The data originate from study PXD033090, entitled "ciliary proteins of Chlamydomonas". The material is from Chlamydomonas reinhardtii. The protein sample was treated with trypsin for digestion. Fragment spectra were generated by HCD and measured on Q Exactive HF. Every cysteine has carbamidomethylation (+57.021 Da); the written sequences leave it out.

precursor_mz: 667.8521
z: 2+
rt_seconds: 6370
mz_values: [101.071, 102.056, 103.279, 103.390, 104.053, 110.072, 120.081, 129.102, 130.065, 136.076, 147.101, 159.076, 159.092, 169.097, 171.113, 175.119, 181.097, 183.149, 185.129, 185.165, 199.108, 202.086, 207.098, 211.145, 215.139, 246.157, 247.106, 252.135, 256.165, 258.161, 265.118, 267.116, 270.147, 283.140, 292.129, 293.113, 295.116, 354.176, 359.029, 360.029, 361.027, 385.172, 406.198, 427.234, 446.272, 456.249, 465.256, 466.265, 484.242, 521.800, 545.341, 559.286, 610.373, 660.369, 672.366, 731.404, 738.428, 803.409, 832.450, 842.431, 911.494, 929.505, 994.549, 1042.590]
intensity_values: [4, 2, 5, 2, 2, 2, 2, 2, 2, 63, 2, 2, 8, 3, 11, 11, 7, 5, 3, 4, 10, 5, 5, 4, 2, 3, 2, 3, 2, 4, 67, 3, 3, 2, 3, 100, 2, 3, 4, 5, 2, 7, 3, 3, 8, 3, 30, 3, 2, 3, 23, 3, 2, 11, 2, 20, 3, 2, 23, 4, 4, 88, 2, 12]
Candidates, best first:
#1 YELPTADVSLAR | 0.99
Modified residues: none; Elemental formula: C59H95N15O20; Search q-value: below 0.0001; Protein match: ABC transporter domain-containing protein (CHLRE_14g618400v5, A0A2K3CXR7); Protein positions: 982-993; Taxon: Chlamydomonas reinhardtii
Fragment assignments: 175.12 -> y1, 246.16 -> y2, 446.27 -> y4, 545.34 -> y5, 660.37 -> y6, 731.40 -> y7, 832.45 -> y8, 929.51 -> y9, 465.26 -> y9++, 1042.59 -> y10, 521.80 -> y10++, 293.11 -> b2, 406.20 -> b3, 911.49 -> y9-H2O, 456.25 -> y9-H2O++, 265.12 -> a2, 171.11 -> int(PT-CO), 181.10 -> int(PT-H2O), 183.15 -> int(LP-CO), 185.13 -> int(LA), 199.11 -> int(PT), 211.15 -> int(LP), 252.14 -> int(PTA-H2O), 270.15 -> int(PTA), 385.17 -> int(PTAD), 484.24 -> int(PTADV), 102.06 -> immonium E, 136.08 -> immonium Y